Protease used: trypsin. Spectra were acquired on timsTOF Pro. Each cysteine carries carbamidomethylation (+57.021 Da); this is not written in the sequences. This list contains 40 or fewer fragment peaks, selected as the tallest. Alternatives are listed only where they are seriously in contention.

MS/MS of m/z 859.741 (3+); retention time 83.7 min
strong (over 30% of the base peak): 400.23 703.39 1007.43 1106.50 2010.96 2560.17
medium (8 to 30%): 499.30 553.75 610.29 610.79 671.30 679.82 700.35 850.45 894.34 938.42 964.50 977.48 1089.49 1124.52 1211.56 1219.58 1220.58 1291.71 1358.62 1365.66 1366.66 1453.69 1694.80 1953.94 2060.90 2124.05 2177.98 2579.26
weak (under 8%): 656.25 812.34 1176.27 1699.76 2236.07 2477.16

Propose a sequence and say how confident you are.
{"NEYKEDDIVLFSCNFGFVPAGR": "near certain, 99%"}

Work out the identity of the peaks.
y4 (400.23) | y5 (499.30) | b9(2+) (553.75) | b10(2+) (610.29) | b10(2+) 13C (610.79) | y12-NH3(2+) (671.30) | y12(2+) (679.82) | y7 (703.39) | y8 (850.45) | b7 (894.34) | y9 (964.50) | b8 (1007.43) | b18(2+) (1089.49) | b9 (1106.50) | y10 (1124.52) | y11 (1211.56) | b10 (1219.58) | b10 13C (1220.58) | y12 (1358.62) | b11 (1366.66) | b12 (1453.69) | b17-H2O (2060.90) | b18 (2177.98)

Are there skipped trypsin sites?
1 skipped, after K4.